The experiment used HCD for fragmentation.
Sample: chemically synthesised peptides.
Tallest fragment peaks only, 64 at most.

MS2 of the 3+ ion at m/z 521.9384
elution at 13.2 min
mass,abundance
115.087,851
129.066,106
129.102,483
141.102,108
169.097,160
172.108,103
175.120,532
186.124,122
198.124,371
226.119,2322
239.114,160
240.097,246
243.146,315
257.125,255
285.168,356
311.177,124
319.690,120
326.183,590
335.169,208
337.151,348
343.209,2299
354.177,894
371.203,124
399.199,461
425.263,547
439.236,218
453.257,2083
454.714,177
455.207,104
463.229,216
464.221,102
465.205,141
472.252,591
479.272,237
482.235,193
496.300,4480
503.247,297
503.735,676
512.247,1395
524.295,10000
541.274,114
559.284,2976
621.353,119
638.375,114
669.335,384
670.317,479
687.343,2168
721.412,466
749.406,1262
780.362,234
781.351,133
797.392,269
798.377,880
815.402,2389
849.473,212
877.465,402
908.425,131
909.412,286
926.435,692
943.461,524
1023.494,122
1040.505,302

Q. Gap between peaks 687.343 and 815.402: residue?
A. Observed difference: 128.059. Matching residue: glutamine (Q). Residue mass: 128.059.

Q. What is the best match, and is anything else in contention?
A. {"RGAPAAPQQQSEPAR": 0.99}

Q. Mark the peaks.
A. 129.066 int(GA), 141.102 int(AP-CO), 169.097 int(AP), 172.108 y3(2+), 175.120 y1, 198.124 int(PQ-CO), 226.119 int(PQ), 257.125 int(QQ), 285.168 b3, 311.177 b7(2+), 326.183 y3-NH3, 335.169 y6-H2O(2+), 343.209 y3, 354.177 int(PQQ), 399.199 y7-H2O(2+), 425.263 a5, 439.236 b9(2+), 453.257 b5, 463.229 y8-H2O(2+), 472.252 y4, 482.235 int(PQQQ), 496.300 a6, 512.247 y9-NH3(2+), 524.295 b6, 541.274 y5-H2O, 559.284 y5, 621.353 b7, 669.335 y6-H2O, 670.317 y6-NH3, 687.343 y6, 721.412 a8, 749.406 b8, 797.392 y7-H2O, 798.377 y7-NH3, 815.402 y7, 849.473 a9, 877.465 b9, 926.435 y8-NH3, 943.461 y8, 1023.494 y9-NH3, 1040.505 y9

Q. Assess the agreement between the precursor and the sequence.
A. Calculated m/z: 521.9377; error: +1.3 ppm.

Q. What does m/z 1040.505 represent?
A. The peak at m/z 1040.505 is the ion y9, which here means the last 9 residues (PQQQSEPAR), charge 1+.